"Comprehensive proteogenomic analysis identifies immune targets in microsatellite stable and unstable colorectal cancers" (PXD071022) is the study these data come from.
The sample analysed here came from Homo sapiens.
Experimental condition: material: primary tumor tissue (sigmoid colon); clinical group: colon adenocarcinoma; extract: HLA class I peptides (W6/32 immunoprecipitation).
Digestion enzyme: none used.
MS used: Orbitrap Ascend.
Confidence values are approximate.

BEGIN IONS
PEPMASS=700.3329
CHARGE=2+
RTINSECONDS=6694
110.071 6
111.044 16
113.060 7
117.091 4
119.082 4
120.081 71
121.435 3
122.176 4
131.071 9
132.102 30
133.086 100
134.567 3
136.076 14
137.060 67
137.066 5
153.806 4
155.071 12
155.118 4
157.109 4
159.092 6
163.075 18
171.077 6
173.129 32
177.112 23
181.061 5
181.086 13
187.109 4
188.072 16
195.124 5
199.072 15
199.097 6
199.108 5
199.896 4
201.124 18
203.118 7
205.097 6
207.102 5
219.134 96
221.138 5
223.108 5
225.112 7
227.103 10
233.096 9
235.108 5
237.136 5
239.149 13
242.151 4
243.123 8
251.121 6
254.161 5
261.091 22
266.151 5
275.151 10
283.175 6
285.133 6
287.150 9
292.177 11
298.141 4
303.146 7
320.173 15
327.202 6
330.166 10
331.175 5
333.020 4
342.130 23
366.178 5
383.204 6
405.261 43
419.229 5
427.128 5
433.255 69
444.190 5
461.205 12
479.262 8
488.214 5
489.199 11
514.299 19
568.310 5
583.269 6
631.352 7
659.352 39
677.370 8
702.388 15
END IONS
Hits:
1. RYLPEDFMESL 99%
Modifications: none
Theoretical neutral mass: 1398.6490 Da
Explained intensity: 40%
Bonds covered: 5 of 10
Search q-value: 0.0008
Source protein: Protein-tyrosine kinase 2-beta (PTK2B, Q14289)
Organism: Homo sapiens
Observed mass: 1398.651 Da
Assigned peaks:
ion	m/z
imm. F	120.081
y1	132.102
imm. Y	136.076
y2-H2O	201.124
y2	219.134
a2	292.177
b2-NH3	303.146
b2	320.173
y3-H2O	330.166
PED internal	342.130
a3	405.261
b3	433.255
y4-H2O	461.205
PEDF internal	489.199
b5	659.352